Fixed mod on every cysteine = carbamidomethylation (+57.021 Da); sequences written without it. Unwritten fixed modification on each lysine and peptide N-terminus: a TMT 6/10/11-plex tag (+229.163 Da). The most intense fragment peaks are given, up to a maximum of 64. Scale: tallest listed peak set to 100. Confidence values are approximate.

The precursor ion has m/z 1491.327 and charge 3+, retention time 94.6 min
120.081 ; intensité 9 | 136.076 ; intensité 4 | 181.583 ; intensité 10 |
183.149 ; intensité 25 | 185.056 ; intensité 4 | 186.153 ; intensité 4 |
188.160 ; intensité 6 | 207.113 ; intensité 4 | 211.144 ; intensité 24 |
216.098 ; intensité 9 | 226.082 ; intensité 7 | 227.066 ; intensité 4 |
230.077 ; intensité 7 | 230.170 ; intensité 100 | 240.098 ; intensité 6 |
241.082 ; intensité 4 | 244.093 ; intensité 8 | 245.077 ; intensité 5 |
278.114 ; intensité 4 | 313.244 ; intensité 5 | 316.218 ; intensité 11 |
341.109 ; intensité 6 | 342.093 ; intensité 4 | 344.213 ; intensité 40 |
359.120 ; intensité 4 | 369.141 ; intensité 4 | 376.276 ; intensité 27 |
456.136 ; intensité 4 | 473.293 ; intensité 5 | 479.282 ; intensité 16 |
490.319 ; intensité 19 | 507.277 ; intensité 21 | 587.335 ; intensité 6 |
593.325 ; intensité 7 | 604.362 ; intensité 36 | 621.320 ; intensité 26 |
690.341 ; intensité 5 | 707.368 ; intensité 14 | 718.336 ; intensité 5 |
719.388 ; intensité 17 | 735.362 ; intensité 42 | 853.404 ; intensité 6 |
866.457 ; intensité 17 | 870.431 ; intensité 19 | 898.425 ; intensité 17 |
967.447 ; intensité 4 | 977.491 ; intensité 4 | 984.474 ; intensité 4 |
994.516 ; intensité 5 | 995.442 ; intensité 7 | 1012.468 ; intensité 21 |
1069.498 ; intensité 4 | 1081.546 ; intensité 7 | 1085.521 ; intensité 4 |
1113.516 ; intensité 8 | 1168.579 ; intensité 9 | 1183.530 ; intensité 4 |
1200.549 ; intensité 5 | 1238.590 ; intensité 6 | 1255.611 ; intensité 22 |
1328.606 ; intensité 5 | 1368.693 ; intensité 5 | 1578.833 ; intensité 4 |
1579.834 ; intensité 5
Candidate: NYNNYNTSQQEEDDNSFNENDEPLISSSQFDNNK, probability 99%
Modifications: only the fixed ones
Molecular formula: C181[13C]8H277N49[15N]2O75
Share of listed intensity explained: 90%
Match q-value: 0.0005
Protein's organism: Plasmodium falciparum
Measured neutral mass: 4470.959 Da
Order not fixed by the main ion series: Q10-E22, P23-L24
Marked peaks:
  120.081 immonium F
  136.076 immonium Y
  183.149 internal-PL-28
  211.144 internal-PL
  216.098 internal-NT
  226.082 internal-NE-18
  227.066 internal-ED-18
  230.077 internal-DN
  230.170 tag ion
  244.093 internal-NE
  245.077 internal-ED
  278.114 internal-YN
  316.218 a1
  341.109 internal-END-18
  344.213 b1
  359.120 internal-END
  376.276 y1
  473.293 y2-17
  479.282 a2
  490.319 y2
  507.277 b2
  587.335 y3-17
  593.325 a3
  604.362 y3
  621.320 b3
  707.368 a4
  718.336 b4-17
  719.388 y4
  735.362 b4
  866.457 y5
  870.431 a5
  898.425 b5
  977.491 y6-17
  984.474 a6
  994.516 y6
  995.442 b6-17
  1012.468 b6
  1081.546 y7
  1085.521 a7
  1113.516 b7
  1168.579 y8
  1183.530 b8-17
  1200.549 b8
  1238.590 y9-17
  1255.611 y9
  1328.606 b9
  1368.693 y10
  1578.833 y12
  1579.834 y12 M+1

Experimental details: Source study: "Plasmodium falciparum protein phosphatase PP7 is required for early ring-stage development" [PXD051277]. The sample originates from Plasmodium falciparum 3D7. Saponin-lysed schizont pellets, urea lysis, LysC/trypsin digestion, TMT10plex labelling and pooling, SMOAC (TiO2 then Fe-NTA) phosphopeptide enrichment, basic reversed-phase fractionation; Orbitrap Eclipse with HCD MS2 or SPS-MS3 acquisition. Sample conditions: strain: 3D7 DiCre PP7-HA:loxP; material: schizonts (saponin-lysed parasite pellet); medium: RPMI 1640 with Albumax II in human erythrocytes; extract: SMOAC phosphopeptide enrichment, basic reversed-phase fractionation; tmt channels: vehicle (DMSO) vs rapamycin-induced PP7 disruption, 5 each; fraction: fraction 4. The proteins had been digested by trypsin. The mass spectrometer used was Orbitrap Eclipse, with HCD as the fragmentation method.